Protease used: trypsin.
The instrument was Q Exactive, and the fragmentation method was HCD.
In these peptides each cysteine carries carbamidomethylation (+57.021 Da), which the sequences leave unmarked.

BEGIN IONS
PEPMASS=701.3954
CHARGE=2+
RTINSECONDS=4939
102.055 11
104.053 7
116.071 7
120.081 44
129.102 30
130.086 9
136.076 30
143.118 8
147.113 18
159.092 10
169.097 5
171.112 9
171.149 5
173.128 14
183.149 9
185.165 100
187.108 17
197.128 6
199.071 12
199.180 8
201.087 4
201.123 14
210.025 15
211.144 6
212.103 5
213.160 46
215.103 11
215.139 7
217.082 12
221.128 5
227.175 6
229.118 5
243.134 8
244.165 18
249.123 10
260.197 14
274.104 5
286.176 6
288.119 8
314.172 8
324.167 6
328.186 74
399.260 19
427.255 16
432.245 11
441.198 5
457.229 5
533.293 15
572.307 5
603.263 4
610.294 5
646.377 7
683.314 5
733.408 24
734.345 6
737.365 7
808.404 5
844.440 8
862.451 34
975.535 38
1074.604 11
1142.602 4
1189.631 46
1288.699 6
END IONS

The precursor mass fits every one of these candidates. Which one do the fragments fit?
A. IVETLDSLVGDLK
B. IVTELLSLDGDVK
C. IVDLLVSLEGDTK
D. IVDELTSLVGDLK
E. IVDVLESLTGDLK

Chosen: E (IVDVLESLTGDLK).

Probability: 0.99
Ions assigned: 102.055 imm(E); 129.102 y1-H2O; 130.086 y1-NH3; 147.113 y1; 173.128 internal SL-CO; 185.165 a2; 187.108 internal VD-CO; 197.128 internal LT-H2O; 199.071 internal ES-H2O; 201.123 internal SL; 213.160 b2; 215.103 internal VD; 215.139 internal LT; 217.082 internal ES; 229.118 internal DL; 243.134 internal LE; 260.197 y2; 274.104 internal TGD; 314.172 internal VDV; 328.186 b3; 399.260 a4; 427.255 b4; 432.245 y4; 457.229 internal DVLE; 533.293 y5; 646.377 y6; 733.408 y7; 844.440 y8-H2O; 862.451 y8; 975.535 y9; 1074.604 y10; 1142.602 b11; 1189.631 y11; 1288.699 y12